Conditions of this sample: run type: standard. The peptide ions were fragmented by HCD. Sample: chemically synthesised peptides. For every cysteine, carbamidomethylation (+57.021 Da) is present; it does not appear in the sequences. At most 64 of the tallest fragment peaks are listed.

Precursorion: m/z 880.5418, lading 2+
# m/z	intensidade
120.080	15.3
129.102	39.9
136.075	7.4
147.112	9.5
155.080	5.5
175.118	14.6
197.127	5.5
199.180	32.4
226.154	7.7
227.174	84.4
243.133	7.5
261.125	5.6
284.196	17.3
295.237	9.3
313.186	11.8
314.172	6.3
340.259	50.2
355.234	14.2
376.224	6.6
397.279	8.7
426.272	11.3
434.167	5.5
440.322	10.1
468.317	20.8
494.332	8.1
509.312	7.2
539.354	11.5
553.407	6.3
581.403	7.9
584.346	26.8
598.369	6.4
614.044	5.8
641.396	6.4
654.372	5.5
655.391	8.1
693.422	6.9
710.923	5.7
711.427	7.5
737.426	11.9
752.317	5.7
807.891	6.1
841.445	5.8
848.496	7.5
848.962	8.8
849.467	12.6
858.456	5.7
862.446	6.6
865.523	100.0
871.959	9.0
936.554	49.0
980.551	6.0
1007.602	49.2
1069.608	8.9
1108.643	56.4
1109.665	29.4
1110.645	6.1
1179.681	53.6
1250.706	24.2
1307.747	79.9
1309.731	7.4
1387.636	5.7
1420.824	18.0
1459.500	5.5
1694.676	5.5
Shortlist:
1) LLLLGAATAAPLAPRPSK, probability 99%
Mass error: -1.7 ppm
Matched intensity: 70%
Cleavages seen: 12 of 17
Annotated peaks: y1 at 147.11, y5 at 584.35, y6 at 655.39, y8 at 865.52, y9 at 936.55, y10 at 1007.60, y11 at 1108.64, y12 at 1179.68, y13 at 1250.71, y14 at 1307.75, y14++ at 654.37, y15 at 1420.82, y15++ at 710.92, b2 at 227.17, b3 at 340.26, b6 at 581.40, y1-H2O at 129.10, y3-H2O at 313.19, y3-NH3 at 314.17, y8-NH3 at 848.50, a2 at 199.18, a6 at 553.41, int LLG at 284.20, int LLGA at 355.23, int LLLG at 397.28, y15++ isotope at 711.43